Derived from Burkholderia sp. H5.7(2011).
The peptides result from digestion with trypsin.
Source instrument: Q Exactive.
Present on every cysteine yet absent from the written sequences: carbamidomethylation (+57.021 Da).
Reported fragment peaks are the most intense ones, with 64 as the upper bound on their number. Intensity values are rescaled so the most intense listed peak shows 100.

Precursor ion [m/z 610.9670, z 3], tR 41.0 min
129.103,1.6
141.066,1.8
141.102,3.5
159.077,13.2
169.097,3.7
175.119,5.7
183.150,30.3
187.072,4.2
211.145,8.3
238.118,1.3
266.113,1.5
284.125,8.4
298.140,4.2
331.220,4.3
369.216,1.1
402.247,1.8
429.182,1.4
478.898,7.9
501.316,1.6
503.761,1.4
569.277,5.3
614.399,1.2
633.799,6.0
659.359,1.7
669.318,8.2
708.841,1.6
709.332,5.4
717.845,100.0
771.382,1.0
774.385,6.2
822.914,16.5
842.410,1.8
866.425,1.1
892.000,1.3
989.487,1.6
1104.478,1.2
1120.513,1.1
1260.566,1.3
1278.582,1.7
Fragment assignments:
ion	m/z
y1	175.119
y2	331.220
y5	659.359
y8^2+	503.761
y9^2+	569.277
y10^2+	633.799
y11^2+	669.318
y12^2+	717.845
y13^2+	774.385
y14^2+	822.914
b2	187.072
b3	284.125
y6-NH3	771.382
y7-NH3	842.410
y8-NH3	989.487
y9-NH3	1120.513
y12-H2O^2+	708.841
y12-NH3^2+	709.332
b3-H2O	266.113
a2	159.077
internal AP-CO	141.102
internal AP	169.097
internal PI-CO	183.150
internal PI	211.145
internal PAE	298.140
internal PAEM	429.182
ID: DAPIPAEMFAEQAERR - 0.99
Modifications: none
Residues whose order the peaks leave open: D1-A2, F9-E11, Q12-E14